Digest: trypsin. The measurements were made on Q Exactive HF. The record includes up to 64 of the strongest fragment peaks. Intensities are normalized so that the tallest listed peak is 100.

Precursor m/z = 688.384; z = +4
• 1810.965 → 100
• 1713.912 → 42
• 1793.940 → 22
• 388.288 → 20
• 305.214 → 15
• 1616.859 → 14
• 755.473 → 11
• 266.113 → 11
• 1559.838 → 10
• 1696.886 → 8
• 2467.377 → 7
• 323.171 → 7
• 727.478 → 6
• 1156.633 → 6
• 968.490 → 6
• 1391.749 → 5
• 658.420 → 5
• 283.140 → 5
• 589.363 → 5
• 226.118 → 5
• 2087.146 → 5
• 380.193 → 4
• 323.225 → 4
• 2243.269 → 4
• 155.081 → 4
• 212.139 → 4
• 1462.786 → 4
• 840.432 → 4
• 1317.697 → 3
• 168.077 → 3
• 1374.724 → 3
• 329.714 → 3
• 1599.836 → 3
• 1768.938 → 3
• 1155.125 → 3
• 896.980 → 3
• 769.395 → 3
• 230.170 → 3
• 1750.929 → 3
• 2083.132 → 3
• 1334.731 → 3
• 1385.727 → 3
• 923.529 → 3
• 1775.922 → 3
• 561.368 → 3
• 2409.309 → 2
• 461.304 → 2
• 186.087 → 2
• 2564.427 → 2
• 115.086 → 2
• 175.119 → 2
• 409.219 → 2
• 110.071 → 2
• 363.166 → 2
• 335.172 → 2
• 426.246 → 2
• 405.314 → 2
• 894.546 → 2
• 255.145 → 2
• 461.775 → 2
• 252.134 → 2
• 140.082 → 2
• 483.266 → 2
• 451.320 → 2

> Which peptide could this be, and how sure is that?
QGPPQK(+304.21)PPGPAGPIRQASQAGPGPR, probability 0.99

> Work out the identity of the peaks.
155.081 is int. GP; 168.077 is b2-H2O; 175.119 is y1; 186.087 is b2; 226.118 is int. PQ; 252.134 is int. GPP; 255.145 is a3; 266.113 is b3-NH3; 283.140 is b3; 305.214 is tag ion; 323.171 is int. PPQ; 363.166 is b4-NH3; 380.193 is b4; 409.219 is y4-NH3; 426.246 is y4; 461.775 is b6-H2O^2+; 483.266 is y5; 561.368 is int. QK(+304.21); 658.420 is int. PQK(+304.21); 755.473 is int. PPQK(+304.21); 769.395 is y8; 840.432 is y9; 896.980 is y19-H2O^2+; 923.529 is b6-NH3; 968.490 is y10; 1317.697 is y13-NH3; 1334.731 is y13; 1374.724 is y14-NH3; 1391.749 is y14; 1462.786 is y15; 1559.838 is y16; 1599.836 is y17-NH3; 1616.859 is y17; 1696.886 is y18-NH3; 1713.912 is y18; 1793.940 is y19-NH3; 1810.965 is y19; 2243.269 is y20